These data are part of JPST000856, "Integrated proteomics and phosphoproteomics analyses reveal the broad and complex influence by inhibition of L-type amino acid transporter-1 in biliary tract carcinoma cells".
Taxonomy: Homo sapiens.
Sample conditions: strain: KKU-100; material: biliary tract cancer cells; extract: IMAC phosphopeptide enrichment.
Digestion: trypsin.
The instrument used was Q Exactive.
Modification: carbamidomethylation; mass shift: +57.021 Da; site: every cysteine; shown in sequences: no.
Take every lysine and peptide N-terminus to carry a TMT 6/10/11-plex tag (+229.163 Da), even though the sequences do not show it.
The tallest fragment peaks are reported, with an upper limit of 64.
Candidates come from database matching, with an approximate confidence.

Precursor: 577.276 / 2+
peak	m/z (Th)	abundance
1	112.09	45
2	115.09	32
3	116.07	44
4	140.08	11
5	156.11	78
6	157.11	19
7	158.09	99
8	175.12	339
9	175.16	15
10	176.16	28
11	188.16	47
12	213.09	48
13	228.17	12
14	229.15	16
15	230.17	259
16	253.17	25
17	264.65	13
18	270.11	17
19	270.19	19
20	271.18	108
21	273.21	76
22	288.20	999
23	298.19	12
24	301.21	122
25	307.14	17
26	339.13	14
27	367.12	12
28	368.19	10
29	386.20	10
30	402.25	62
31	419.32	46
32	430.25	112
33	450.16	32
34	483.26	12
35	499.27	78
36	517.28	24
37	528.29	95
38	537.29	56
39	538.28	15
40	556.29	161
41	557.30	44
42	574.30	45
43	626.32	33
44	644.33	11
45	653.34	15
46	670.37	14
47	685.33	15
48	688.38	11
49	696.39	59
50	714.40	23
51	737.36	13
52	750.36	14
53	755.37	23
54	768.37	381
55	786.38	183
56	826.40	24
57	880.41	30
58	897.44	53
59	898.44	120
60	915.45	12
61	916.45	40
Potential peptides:
1. AES[+79.9663]GPDLR (99%)
PTMs: phosphorylation on S3; Elemental formula: C42[13C]4H78N12[15N]O19P; Intensity explained: 72%; Backbone bonds with an ion: 5 of 7; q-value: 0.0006; From protein: Desmoplakin (DSP, P15924); Organism: Homo sapiens; Stretches of unproven order: G4-D6
Annotation: immonium R-17 = 112.09; y1-18 = 157.11; y1-17 = 158.09; y1 = 175.12; int(PD) = 213.09; intact tag = 230.17; int(GPD) = 270.11; y2-18 = 270.19; y2-17 = 271.18; a1 = 273.21; y2 = 288.20; b1 = 301.21; y3-17 = 386.20; a2 = 402.25; b2 = 430.25; y4-17 = 483.26; b3-98 = 499.27; prec-98(2+) = 528.29; b4-98 = 556.29; y5 = 557.30; y6-98 = 626.32; b5-98 = 653.34; y7-98 = 755.37; b6-98 = 768.37